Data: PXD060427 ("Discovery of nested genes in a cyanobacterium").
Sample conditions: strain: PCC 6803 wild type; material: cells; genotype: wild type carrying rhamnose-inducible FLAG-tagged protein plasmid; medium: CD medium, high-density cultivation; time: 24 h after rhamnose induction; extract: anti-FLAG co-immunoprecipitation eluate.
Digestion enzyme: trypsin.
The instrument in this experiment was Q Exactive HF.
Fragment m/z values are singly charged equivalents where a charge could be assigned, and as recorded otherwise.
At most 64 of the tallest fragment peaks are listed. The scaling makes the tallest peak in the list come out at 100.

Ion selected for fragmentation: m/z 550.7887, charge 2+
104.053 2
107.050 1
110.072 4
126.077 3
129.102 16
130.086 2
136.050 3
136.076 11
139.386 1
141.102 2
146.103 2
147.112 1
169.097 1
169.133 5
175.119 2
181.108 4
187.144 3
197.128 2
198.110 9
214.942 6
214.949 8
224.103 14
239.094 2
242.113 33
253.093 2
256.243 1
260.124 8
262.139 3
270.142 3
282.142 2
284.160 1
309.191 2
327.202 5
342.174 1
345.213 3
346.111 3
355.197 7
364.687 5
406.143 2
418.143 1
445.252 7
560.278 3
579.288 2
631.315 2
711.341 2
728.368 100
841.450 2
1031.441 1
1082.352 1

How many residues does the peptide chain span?
Its length is 11 residues.

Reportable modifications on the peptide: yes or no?
None.

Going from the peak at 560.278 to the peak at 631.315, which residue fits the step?
Spacing 71.037 -> alanine (A), residue mass 71.037.

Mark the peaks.
175.12 y_1 | 445.25 y_4 | 560.28 y_5 | 631.32 y_6 | 728.37 y_7 | 364.69 y_7²⁺ | 841.45 y_8 | 260.12 b_3 | 711.34 y_7-NH3 | 242.11 b_3-H2O | 355.20 b_4-H2O | 141.10 int(PA-CO) | 169.10 int(PA)

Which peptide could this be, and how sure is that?
1) ASTIPADAQAR (99%)

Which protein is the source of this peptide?
Glutathione S-transferase (gst, Q55139), residues 76 to 86.